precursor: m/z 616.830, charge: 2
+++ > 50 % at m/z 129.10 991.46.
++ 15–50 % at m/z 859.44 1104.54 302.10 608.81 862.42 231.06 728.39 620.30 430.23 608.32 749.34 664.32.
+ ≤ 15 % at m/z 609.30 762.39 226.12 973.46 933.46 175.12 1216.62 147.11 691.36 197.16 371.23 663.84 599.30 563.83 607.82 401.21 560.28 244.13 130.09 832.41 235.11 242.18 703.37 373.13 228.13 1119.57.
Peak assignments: 175.12: y1, 242.18: b2, 371.23: b3, 607.82: p-H2O²⁺, 620.30: y5, 749.34: y6, 862.42: y7, 973.46: y8-H2O, 991.46: y8, 1104.54: y9
Peptide matches:
- KLELETEQSR: very high, 99%
Chemical formula: C51H89N15O20
Theoretical neutral mass: 1231.6408 Da
Share of listed intensity explained: 30%
Bond coverage: 6 of 9
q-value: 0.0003
Source protein: Kinetochore protein ndc-80 (ndc-80, Q17635)
Protein positions: 448-457
Organism: Caenorhabditis elegans
Neutral mass: 1231.645 Da

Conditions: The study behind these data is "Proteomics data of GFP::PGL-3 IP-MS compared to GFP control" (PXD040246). The sample was taken from Caenorhabditis elegans. Sample details: material: embryos; treatment: heat stress (26 °C); extract: GFP-Trap immunoprecipitation. Enzyme: trypsin. The measurements used Orbitrap Exploris 480 as the mass spectrometer and HCD for fragmentation.